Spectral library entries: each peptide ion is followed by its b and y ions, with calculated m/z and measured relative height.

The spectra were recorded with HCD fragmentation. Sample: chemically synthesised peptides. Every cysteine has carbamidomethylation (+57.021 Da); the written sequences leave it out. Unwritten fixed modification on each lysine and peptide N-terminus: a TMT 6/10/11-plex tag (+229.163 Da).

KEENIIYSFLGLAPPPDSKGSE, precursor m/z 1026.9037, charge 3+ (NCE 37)
m/z:358.7390, I:32, annotation:b2++;
m/z:423.2603, I:42, annotation:b3++;
m/z:474.7454, I:170, annotation:y7++;
m/z:480.2817, I:298, annotation:b4++;
m/z:536.8238, I:797, annotation:b5++;
m/z:571.7982, I:489, annotation:y9++;
m/z:587.4281, I:74, annotation:b1;
m/z:593.3658, I:999, annotation:b6++;
m/z:649.3718, I:85, annotation:y4;
m/z:674.8975, I:638, annotation:b7++;
m/z:716.4707, I:42, annotation:b2;
m/z:718.4135, I:797, annotation:b8++;
m/z:736.4039, I:574, annotation:y5;
m/z:791.9477, I:213, annotation:b9++;
m/z:845.5133, I:64, annotation:b3;
m/z:848.4897, I:181, annotation:b10++;
m/z:877.0005, I:361, annotation:b11++;
m/z:933.5425, I:32, annotation:b12++;
m/z:948.4836, I:457, annotation:y7;
m/z:959.5562, I:117, annotation:b4;
m/z:1045.5364, I:563, annotation:y8;
m/z:1072.6403, I:181, annotation:b5;
m/z:1142.5891, I:850, annotation:y9;
m/z:1185.7244, I:149, annotation:b6;
m/z:1213.6262, I:96, annotation:y10;
m/z:1348.7877, I:32, annotation:b7;
m/z:1383.7317, I:21, annotation:y12;
m/z:1435.8197, I:21, annotation:b8

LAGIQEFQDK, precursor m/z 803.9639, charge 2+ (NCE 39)
m/z:343.2543, I:639, annotation:b1;
m/z:376.2757, I:999, annotation:y1;
m/z:414.2914, I:390, annotation:b2;
m/z:471.3128, I:569, annotation:b3;
m/z:491.3027, I:210, annotation:y2;
m/z:584.3969, I:290, annotation:b4;
m/z:619.3613, I:170, annotation:y3;
m/z:712.4555, I:210, annotation:b5;
m/z:766.4297, I:210, annotation:y4;
m/z:841.4981, I:220, annotation:b6;
m/z:895.4723, I:120, annotation:y5;
m/z:988.5665, I:100, annotation:b7;
m/z:1023.5308, I:120, annotation:y6;
m/z:1116.6251, I:60, annotation:b8;
m/z:1136.6149, I:40, annotation:y7;
m/z:1193.6364, I:110, annotation:y8;
m/z:1231.6520, I:140, annotation:b9;
m/z:1264.6735, I:120, annotation:y9

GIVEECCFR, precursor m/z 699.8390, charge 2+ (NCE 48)
m/z:175.1190, I:719, annotation:y1;
m/z:287.1917, I:929, annotation:b1;
m/z:322.1874, I:190, annotation:y2;
m/z:400.2757, I:999, annotation:b2;
m/z:482.2180, I:110, annotation:y3;
m/z:499.3441, I:719, annotation:b3;
m/z:628.3867, I:689, annotation:b4;
m/z:642.2487, I:210, annotation:y4;
m/z:757.4293, I:270, annotation:b5;
m/z:771.2913, I:100, annotation:y5;
m/z:900.3339, I:40, annotation:y6;
m/z:917.4600, I:50, annotation:b6;
m/z:999.4023, I:50, annotation:y7

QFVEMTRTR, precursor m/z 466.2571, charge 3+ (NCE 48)
m/z:120.0811, I:689, annotation:immonium F;
m/z:175.1190, I:460, annotation:y1;
m/z:216.6375, I:20, annotation:y3++;
m/z:276.1666, I:150, annotation:y2;
m/z:332.6816, I:60, annotation:y5++;
m/z:358.2288, I:999, annotation:b1;
m/z:397.2029, I:10, annotation:y6++;
m/z:446.7371, I:20, annotation:y7++;
m/z:505.2972, I:470, annotation:b2;
m/z:520.2713, I:30, annotation:y8++;
m/z:533.3154, I:20, annotation:y4;
m/z:604.3656, I:90, annotation:b3;
m/z:793.3985, I:20, annotation:y6;
m/z:864.4487, I:10, annotation:b5;
m/z:892.4669, I:10, annotation:y7

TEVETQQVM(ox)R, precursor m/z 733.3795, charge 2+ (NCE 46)
m/z:175.1190, I:749, annotation:y1;
m/z:331.2179, I:350, annotation:b1;
m/z:421.2228, I:20, annotation:y3;
m/z:460.2605, I:979, annotation:b2;
m/z:559.3289, I:659, annotation:b3;
m/z:568.2742, I:30, annotation:y9++;
m/z:688.3715, I:999, annotation:b4;
m/z:789.4192, I:440, annotation:b5;
m/z:917.4777, I:380, annotation:b6;
m/z:1045.5364, I:190, annotation:b7